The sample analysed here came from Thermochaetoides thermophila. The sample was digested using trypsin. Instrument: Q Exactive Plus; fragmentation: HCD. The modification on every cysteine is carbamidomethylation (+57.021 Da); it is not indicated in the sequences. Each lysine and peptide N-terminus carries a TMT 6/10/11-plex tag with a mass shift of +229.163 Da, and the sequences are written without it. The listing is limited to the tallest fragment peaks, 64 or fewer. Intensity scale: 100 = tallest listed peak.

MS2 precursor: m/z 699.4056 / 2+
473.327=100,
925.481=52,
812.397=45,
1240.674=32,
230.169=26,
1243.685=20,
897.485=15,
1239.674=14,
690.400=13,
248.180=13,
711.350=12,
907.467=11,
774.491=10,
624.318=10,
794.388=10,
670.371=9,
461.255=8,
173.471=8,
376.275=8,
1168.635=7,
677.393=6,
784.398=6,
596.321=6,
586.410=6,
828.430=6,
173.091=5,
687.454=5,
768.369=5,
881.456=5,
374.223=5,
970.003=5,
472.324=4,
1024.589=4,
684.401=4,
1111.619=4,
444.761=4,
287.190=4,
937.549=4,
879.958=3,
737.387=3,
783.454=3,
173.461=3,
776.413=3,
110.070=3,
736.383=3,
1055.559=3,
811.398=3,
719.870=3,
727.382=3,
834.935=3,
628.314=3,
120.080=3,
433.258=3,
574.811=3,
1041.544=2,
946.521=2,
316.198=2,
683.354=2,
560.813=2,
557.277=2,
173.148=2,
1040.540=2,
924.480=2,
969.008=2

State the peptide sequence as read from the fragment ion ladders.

In neutral form, the 2+ precursor at m/z 699.4056 has a mass of 1396.797 Da.

Here is the y series, read from the C-terminus and starting from water plus a proton (19.018):
y1 376.275: +357.257 = K(+229.16)
y2 473.327: +97.052 = P
y3 586.410: +113.083 = L/I
y4 687.454: +101.044 = T
y5 774.491: +87.037 = S
y6 937.549: +163.058 = Y
y7 1024.589: +87.040 = S
y8 1111.619: +87.030 = S
From the end of the y ladder to the whole peptide (MH+): 286.18 = G with the terminal +229.16

b series, read from the N-terminus, beginning at a proton (1.007):
b1 287.190: +286.183 = G with the terminal +229.16
b2 374.223: +87.033 = S
b3 461.255: +87.032 = S
b4 624.318: +163.063 = Y
b5 711.350: +87.032 = S
b6 812.397: +101.047 = T
b7 925.481: +113.084 = L/I
Delta mass, final b ion to full peptide (MH+ minus water): 454.31 = a gap, perhaps K(+229.16) + P

Record: peptide GSSYSTIPK, matched; mass 1396.797 Da, calculated. Telling L from I takes more than these masses.

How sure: 99%
Fragment assignments:
mz,ion
473.327,y2
925.481,b7
812.397,b6
230.169,cleaved tag
897.485,a7
690.400,parent-H2O++
711.350,b5
907.467,b7-H2O
774.491,y5
624.318,b4
794.388,b6-H2O
461.255,b3
376.275,y1
784.398,a6
596.321,a4
586.410,y3
687.454,y4
374.223,b2
1024.589,y7
1111.619,y8
287.190,b1
937.549,y6
433.258,a3
683.354,a5